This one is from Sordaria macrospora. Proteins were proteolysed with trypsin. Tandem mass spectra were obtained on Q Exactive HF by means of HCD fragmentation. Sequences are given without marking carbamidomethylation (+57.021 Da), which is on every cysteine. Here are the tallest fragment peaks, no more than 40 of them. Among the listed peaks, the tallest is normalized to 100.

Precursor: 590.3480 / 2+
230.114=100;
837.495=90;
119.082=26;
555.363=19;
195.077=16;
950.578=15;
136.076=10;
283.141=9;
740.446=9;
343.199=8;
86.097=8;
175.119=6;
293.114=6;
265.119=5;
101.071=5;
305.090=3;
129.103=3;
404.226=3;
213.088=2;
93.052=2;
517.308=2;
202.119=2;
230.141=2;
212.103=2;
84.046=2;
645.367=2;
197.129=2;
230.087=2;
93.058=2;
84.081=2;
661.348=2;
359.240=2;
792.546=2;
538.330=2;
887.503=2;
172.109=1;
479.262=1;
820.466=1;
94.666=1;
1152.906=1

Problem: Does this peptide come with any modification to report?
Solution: Negative.

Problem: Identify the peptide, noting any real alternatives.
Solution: TQLPGQPVALR (confidence 0.99)

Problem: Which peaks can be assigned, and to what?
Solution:
84.046 imm Q-NH3
86.097 imm L/I
101.071 imm Q
175.119 y1
197.129 PV internal
202.119 a2
212.103 b2-H2O
213.088 b2-NH3
230.114 b2
283.141 PGQ internal
343.199 b3
359.240 y3
479.262 b5-H2O
538.330 y5-NH3
555.363 y5
740.446 y7
820.466 y8-NH3
837.495 y8
950.578 y9

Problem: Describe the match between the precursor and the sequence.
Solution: The theoretical value, m/z 590.3459, yields a relative error of +3.6 ppm.

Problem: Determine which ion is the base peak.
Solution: m/z 230.114 is due to b2, that is, the first 2 residues (TQ), charge 1+.